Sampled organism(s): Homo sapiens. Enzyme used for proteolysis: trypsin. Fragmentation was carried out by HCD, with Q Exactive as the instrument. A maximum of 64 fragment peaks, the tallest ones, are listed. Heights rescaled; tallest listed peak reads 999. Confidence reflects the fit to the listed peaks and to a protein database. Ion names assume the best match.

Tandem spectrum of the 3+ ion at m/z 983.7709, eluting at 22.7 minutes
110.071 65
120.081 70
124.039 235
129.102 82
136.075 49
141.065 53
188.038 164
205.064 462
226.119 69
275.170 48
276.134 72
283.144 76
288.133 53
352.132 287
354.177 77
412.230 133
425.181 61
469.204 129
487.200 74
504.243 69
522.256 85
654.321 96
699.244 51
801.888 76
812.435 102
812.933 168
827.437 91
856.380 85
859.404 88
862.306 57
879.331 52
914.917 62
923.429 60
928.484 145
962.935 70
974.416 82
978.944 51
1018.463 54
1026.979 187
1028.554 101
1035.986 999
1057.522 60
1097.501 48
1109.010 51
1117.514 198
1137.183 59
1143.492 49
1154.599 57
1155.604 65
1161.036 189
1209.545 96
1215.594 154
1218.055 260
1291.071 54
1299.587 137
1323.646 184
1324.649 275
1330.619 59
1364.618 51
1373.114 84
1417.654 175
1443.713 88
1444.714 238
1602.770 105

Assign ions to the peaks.
110.071 Imm-H, 120.081 Imm-F, 129.102 y1-H2O, 136.075 Imm-Y, 141.065 b2-CH4SO, 205.064 b2, 226.119 internal-PQ, 275.170 y2, 288.133 b3-CH4SO, 352.132 b3, 354.177 internal-PQQ, 412.230 y3, 425.181 internal-FYN, 469.204 internal-PQQD, 654.321 internal-PQQDGK, 699.244 b6-NH3, 801.888 y15^2+, 827.437 y7, 859.404 y16^2+, 862.306 b7-NH3, 879.331 b7, 914.917 y17-NH3^2+, 923.429 y17^2+, 928.484 y8, 978.944 y18-NH3^2+, 1026.979 y19-H2O^2+, 1035.986 y19^2+, 1057.522 y9, 1109.010 y20-NH3^2+, 1117.514 y20^2+, 1161.036 y21^2+, 1209.545 y22-NH3^2+, 1215.594 y11, 1218.055 y22^2+, 1291.071 y23-NH3^2+, 1299.587 y23^2+, 1330.619 y12, 1364.618 y24-NH3^2+, 1373.114 y24^2+, 1417.654 y13, 1602.770 y15

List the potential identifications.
{"GM(+15.99)FYNSYPQQDGKSDGTETSTNLHQK": "99%"}

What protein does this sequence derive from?
Prolyl endopeptidase (PREP, P48147), residues 184 to 209.